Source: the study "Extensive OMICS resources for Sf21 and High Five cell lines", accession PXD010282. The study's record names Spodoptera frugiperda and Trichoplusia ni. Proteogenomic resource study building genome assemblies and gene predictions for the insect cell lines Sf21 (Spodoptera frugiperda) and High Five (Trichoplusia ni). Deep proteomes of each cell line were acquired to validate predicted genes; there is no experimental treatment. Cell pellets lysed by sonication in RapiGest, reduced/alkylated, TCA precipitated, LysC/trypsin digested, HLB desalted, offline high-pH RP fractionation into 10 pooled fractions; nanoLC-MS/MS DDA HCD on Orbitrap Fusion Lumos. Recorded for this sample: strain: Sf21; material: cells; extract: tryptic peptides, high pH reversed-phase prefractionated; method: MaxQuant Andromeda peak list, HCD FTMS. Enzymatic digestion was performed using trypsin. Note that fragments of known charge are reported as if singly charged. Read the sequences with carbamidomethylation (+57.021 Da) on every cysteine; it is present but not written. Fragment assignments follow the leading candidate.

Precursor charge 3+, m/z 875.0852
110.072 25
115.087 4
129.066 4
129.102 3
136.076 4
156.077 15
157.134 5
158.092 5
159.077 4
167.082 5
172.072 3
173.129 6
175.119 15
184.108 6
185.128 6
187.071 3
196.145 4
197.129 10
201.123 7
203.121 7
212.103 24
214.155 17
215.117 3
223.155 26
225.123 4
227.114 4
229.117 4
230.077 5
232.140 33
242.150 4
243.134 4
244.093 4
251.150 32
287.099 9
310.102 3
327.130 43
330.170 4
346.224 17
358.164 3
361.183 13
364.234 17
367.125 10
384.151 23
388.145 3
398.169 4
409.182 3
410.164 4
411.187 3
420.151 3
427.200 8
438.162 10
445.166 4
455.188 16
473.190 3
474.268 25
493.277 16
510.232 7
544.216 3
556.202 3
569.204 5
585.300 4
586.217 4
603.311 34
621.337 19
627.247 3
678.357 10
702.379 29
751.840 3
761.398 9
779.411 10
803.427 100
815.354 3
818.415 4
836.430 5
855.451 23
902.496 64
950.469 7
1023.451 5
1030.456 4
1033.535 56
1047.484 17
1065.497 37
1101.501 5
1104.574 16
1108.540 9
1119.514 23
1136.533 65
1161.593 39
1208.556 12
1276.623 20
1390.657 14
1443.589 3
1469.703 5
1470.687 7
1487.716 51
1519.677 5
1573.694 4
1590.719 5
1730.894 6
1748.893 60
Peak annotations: 175.119 = y1+; 232.140 = y2+; 361.183 = y3+; 474.268 = y4+; 603.311 = y5+; 702.379 = y6+; 803.427 = y7+; 902.496 = y8+; 1033.535 = y9+; 1104.574 = y10+; 1161.593 = y11+; 1276.623 = y12+; 1390.657 = y13+; 1487.716 = y14+; 251.150 = b2+; 364.234 = b3+; 493.277 = b4+; 621.337 = b5+; 678.357 = b6+; 779.411 = b7+; 836.430 = b8+; 950.469 = b9+; 1065.497 = b10+; 1136.533 = b11+; 1519.677 = b15+; 1590.719 = b16+; 158.092 = y1-NH3+; 215.117 = y2-NH3+; 585.300 = y5-H2O+; 1469.703 = y14-H2O+; 1470.687 = y14-NH3+; 346.224 = b3-H2O+; 761.398 = b7-H2O+; 818.415 = b8-H2O+; 1047.484 = b10-H2O+; 1119.514 = b11-NH3+; 1573.694 = b16-NH3+; 223.155 = a2+; 1108.540 = a11+; 129.066 = internal GA; 159.077 = internal GT; 172.072 = internal GN; 173.129 = internal VT-CO; 184.108 = internal PN-CO; 187.071 = internal DA; 201.123 = internal VT; 212.103 = internal PN; 225.123 = internal IE-H2O; 229.117 = internal VE; 230.077 = internal ND; 243.134 = internal IE; 244.093 = internal DGA; 287.099 = internal GND; 327.130 = internal PND; 384.151 = internal PNDG; 388.145 = internal TGND; 398.169 = internal NDAP; 455.188 = internal PNDGA; 110.072 = immonium H
Ranking:
#1 HIIEQGTGNDAPNDGAMVTVELEGR: 0.99
Calculated mass: 2622.2344 Da; Precursor mass error: -0.2 ppm; Share of listed intensity explained: 78%; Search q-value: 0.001; Protein's organism: Spodoptera frugiperda; Residues whose order the peaks leave open: H1-I2